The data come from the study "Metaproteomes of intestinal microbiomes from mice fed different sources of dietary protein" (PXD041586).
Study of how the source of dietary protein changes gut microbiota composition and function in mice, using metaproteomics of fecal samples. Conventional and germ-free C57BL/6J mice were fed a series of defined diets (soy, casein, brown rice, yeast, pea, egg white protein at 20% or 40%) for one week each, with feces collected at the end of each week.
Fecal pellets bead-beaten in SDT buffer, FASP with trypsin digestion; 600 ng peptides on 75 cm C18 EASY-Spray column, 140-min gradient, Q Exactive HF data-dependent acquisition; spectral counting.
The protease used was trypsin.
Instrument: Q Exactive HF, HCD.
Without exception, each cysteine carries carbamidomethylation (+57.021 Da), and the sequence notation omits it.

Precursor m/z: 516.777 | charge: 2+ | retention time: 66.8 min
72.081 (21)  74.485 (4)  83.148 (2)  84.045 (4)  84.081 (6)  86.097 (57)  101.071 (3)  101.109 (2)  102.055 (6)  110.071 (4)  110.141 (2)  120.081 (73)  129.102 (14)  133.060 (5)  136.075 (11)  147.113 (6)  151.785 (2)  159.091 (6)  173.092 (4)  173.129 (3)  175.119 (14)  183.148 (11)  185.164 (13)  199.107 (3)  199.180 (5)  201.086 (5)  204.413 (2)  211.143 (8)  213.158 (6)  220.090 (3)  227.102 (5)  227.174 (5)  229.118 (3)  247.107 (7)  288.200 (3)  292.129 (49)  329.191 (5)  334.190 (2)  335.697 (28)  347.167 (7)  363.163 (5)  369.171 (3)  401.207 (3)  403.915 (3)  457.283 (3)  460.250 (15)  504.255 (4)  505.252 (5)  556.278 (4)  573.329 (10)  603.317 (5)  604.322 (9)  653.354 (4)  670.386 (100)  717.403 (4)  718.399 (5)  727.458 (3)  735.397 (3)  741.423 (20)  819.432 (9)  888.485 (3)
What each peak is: 175.119 y1, 288.200 y2, 573.329 y5, 670.386 y6, 335.697 y6^2+, 741.423 y7, 888.485 y8, 292.129 b3, 363.163 b4, 653.354 y6-NH3, 199.107 internal PT, 86.097 L/I immonium, 120.081 F immonium
Likeliest peptide: SGFAPTPSLR
Confidence: almost certain
Modified residues: none
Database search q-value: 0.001
Stretches of unproven order: S1-G2, T6-S8